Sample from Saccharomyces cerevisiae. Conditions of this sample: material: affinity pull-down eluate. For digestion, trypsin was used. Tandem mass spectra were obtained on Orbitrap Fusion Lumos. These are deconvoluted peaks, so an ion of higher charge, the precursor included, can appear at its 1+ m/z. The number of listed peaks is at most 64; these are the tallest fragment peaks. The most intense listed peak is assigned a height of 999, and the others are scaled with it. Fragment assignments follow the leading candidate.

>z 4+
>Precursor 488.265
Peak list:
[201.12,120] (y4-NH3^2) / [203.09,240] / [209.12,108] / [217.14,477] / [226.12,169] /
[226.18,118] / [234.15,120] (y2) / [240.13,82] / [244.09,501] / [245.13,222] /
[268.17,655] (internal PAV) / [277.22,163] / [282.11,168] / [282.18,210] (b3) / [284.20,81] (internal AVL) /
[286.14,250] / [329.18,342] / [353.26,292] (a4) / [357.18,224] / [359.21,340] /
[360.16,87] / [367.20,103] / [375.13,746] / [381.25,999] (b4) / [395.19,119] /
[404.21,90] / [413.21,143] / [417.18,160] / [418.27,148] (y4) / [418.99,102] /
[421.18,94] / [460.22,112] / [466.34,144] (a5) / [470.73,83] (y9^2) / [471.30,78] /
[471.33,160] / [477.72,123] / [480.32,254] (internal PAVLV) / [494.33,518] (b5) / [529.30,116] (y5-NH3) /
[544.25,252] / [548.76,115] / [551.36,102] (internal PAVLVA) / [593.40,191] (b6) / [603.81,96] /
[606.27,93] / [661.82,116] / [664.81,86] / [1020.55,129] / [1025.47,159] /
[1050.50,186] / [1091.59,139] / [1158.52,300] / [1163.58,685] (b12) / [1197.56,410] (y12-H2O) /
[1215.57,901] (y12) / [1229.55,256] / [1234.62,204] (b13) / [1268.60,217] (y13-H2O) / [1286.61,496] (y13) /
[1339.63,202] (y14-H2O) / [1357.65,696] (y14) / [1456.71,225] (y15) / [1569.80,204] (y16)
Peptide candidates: {"LPAVLVAAGAFDAAVQALSK + a calcium ion in place of two protons (+37.947 Da) (site open)": "90%"}
Protein match: Coatomer subunit alpha (COP1, P53622)